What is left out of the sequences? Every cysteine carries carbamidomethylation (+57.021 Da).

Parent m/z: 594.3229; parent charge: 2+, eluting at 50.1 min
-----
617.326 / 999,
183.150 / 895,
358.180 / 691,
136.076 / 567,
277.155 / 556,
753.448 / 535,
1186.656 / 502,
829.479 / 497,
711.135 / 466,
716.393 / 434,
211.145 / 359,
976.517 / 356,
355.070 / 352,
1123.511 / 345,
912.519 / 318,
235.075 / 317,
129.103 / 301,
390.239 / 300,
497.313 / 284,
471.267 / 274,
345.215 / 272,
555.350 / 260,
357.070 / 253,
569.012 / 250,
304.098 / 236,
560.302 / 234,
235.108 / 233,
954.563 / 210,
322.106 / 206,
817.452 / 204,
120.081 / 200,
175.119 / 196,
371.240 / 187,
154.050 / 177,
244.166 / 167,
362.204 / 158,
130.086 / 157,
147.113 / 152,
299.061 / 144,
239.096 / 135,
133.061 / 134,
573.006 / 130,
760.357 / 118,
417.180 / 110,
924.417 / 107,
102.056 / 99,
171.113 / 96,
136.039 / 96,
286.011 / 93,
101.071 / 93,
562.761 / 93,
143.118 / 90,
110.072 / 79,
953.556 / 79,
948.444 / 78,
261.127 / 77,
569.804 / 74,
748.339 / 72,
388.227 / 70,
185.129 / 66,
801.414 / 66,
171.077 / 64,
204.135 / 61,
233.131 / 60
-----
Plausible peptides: {"SM(ox)SLPTPLPTK": "almost certain, 99%"}
Mods: oxidation on M2
Share of listed intensity explained: 17%
Cleavages seen: 6 of 10
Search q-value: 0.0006
Protein: GH27720p (ssp5, Q9VGD8)
Position in protein: 137-147
Ions assigned: 147.113 y1+ | 345.215 y3+ | 555.350 y5+ | 753.448 y7+ | 953.556 y9+ | 235.075 b2+ | 322.106 b3+ | 129.103 y1-H2O+ | 130.086 y1-NH3+ | 171.077 b2-CH4SO+ | 304.098 b3-H2O+ | 417.180 b4-H2O+

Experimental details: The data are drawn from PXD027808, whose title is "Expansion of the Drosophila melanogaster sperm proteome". Species of origin: Drosophila melanogaster. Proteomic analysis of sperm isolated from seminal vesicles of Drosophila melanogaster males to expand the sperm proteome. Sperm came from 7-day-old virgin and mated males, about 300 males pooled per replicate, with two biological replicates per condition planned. The sample: strain: w1118; material: sperm from seminal vesicles; time: 7 days old; medium: cornmeal medium. The protease here was trypsin. Spectra from Q Exactive.